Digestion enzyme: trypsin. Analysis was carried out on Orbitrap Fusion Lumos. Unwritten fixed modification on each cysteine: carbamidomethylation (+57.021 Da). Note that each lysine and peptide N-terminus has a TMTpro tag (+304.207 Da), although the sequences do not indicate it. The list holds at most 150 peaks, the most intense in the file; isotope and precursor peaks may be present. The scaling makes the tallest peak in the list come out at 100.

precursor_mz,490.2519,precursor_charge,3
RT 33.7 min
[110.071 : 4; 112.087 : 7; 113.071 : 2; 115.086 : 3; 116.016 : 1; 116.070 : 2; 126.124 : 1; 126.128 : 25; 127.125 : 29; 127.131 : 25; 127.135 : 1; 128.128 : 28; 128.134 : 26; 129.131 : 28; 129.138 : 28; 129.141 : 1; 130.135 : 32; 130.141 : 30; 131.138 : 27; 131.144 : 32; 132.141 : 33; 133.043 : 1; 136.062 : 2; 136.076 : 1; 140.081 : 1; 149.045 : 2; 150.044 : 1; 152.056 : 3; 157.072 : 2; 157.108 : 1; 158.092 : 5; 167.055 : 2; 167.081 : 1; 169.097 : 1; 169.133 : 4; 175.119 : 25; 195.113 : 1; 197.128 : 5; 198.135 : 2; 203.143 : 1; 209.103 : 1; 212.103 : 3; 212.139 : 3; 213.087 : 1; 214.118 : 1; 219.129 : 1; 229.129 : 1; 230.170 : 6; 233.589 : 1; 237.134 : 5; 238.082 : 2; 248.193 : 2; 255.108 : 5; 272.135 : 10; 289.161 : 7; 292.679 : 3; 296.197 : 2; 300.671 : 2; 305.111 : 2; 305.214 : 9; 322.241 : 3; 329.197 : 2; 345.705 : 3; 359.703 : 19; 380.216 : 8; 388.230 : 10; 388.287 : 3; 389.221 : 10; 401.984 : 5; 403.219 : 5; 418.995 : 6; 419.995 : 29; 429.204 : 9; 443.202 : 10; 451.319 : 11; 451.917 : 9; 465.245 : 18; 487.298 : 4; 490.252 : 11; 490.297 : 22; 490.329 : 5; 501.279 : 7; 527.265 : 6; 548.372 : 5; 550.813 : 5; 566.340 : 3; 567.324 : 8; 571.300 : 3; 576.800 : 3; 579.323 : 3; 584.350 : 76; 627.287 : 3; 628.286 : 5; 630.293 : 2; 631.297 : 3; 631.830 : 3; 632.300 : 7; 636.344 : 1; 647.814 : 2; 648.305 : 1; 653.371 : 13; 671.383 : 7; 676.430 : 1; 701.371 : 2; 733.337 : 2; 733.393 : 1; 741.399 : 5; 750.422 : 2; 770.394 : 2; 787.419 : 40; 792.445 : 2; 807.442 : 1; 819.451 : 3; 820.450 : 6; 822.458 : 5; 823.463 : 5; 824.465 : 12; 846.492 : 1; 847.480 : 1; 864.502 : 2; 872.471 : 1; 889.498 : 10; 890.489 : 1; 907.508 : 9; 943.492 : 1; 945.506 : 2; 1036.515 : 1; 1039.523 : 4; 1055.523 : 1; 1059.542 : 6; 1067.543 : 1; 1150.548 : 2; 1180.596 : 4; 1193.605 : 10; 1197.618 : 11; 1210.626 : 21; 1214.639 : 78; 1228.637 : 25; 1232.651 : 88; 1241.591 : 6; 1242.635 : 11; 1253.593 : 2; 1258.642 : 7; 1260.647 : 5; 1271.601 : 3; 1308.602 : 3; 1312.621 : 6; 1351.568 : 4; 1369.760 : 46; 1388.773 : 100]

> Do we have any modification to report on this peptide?
Yes; phosphorylation on S4.

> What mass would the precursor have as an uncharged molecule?
The m/z less the proton mass (1.00728), all multiplied by 3, is 1467.734 Da.

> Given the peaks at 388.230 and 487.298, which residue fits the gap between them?
Between the peaks lies a gap of 99.068, matching valine (V), for which the residue mass is 99.068.

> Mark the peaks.
112.087 [imm. R-17], 126.124 [tag reporter], 126.128 [tag reporter], 127.125 [tag reporter], 127.131 [tag reporter], 127.135 [tag reporter], 128.128 [tag reporter], 128.134 [tag reporter], 129.131 [tag reporter], 129.138 [tag reporter], 129.141 [tag reporter], 130.135 [tag reporter], 130.141 [tag reporter], 131.138 [tag reporter], 131.144 [tag reporter], 132.141 [tag reporter], 133.043 [imm. C(cam)], 157.108 [y1-18], 158.092 [y1-17], 175.119 [y1], 272.135 [y2-17], 289.161 [y2], 292.679 [y5^2], 296.197 [PVV internal], 305.214 [whole tag], 359.703 [b3^2], 388.230 [y3], 443.202 [b4^2], 465.245 [b1], 487.298 [y4], 490.252 [precursor^3], 567.324 [y5-17], 584.350 [y5], 647.814 [b8^2], 653.371 [y6-98], 701.371 [b3-17], 733.337 [y6-18], 787.419 [b4-98], 1180.596 [b7]

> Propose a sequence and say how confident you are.
CPRS(+79.97)PVVNR
Confidence in the match: 99%

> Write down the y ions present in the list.
y1, y2, y3, y4 and y5.

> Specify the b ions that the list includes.
b1, b3, b4, b7 and b8.

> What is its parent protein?
Integrator complex subunit 13 (IntS13, Q8QZV7), residues 712 to 720.

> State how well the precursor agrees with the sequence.
The calculated m/z equals 490.2520; accordingly, the error equals -0.2 ppm.